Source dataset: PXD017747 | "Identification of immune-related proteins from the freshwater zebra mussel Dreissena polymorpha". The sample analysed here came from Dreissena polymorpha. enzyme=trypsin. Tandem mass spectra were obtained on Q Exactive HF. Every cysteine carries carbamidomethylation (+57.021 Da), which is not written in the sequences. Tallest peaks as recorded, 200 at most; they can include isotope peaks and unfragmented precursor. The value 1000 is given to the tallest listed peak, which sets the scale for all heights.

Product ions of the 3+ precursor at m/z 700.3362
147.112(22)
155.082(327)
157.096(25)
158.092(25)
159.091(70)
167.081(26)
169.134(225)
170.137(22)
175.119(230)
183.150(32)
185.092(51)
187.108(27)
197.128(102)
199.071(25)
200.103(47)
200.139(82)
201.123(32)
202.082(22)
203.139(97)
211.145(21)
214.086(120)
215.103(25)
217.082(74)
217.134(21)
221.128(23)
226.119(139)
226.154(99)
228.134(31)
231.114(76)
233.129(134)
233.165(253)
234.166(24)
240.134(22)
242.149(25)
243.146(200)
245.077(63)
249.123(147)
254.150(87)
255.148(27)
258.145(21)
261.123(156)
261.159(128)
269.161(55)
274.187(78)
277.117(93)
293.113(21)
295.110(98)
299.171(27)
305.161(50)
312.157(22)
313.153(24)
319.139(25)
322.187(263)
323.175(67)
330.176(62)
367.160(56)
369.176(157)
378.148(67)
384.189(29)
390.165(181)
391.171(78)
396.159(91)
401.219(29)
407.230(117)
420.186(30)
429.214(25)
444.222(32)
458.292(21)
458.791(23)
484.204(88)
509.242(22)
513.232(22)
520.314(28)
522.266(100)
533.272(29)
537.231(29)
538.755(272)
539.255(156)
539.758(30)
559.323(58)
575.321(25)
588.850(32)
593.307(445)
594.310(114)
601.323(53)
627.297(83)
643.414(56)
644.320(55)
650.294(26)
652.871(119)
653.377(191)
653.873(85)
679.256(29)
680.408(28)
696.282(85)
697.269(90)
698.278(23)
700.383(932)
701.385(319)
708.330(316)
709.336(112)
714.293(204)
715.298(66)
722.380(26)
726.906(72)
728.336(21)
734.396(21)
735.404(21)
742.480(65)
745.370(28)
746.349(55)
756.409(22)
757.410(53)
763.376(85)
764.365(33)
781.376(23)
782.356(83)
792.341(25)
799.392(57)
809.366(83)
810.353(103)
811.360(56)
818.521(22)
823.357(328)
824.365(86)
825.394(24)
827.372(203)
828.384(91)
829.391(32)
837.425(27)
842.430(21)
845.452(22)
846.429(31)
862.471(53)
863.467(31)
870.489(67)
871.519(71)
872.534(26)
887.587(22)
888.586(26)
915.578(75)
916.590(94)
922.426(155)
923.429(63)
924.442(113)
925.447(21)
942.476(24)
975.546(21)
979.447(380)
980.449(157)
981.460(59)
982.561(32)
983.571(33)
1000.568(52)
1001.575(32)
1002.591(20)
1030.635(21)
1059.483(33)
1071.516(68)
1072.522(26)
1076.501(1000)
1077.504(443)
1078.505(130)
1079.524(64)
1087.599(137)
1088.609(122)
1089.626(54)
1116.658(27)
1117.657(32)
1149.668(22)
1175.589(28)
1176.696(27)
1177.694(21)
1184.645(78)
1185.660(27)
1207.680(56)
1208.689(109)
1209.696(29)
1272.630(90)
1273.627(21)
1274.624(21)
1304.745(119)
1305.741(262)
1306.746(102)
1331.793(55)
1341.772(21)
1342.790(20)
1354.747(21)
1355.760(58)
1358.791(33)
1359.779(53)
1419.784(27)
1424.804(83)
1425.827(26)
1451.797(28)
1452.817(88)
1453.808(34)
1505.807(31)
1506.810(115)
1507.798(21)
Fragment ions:
175.119,y1
322.187,y2
226.119,y3(2+)
522.266,y4
593.307,y5
708.330,y6
823.357,y7
922.426,y8
979.447,y9
1076.501,y10
538.755,y10(2+)
1272.630,y12
295.110,b2
396.159,b3
714.293,b6
827.372,b7
158.092,y1-17
305.161,y2-17
1059.483,y10-17
231.114,b2-64
378.148,b3-18
650.294,b6-64
696.282,b6-18
697.269,b6-17
763.376,b7-64
809.366,b7-18
810.353,b7-17
155.082,int PG
157.096,int GV
169.134,int PV-28
183.150,int IP-28
187.108,int VD-28
197.128,int PV
200.139,int NI-28
211.145,int IP
215.103,int VD
221.128,int TF-28
228.134,int NI
249.123,int TF
254.150,int VPG
277.117,int EF
319.139,int FGN
369.176,int PGVD
420.186,int TFGN
484.204,int PGVDD
170.137,int PV-28 13C
539.255,y10(2+) 13C
539.758,y10(2+) 13C2
594.310,y5 13C
698.278,b6-17 13C
709.336,y6 13C
715.298,b6 13C
811.360,b7-17 13C
824.365,y7 13C
923.429,y8 13C
980.449,y9 13C
981.460,y9 13C2
1077.504,y10 13C
1078.505,y10 13C2
1273.627,y12 13C
1274.624,y12 13C2
Assignment: FM[Oxidation]TFGNIPVPGVDDAAEFR
Posterior probability: 99%
Other candidates: none
Mods: oxidation on M2
Monoisotopic mass: 2097.9830 Da
Matched intensity: 48%
Bonds covered: 14 of 18
Source protein: Myosin motor domain-containing protein (DPMN_026642, A0A9D4RDQ0)
Residues: 210-228
Protein's organism: Dreissena polymorpha
Observed mass: 2097.987 Da
Order taken from the database: F1-M2, F4-N6, P8-V9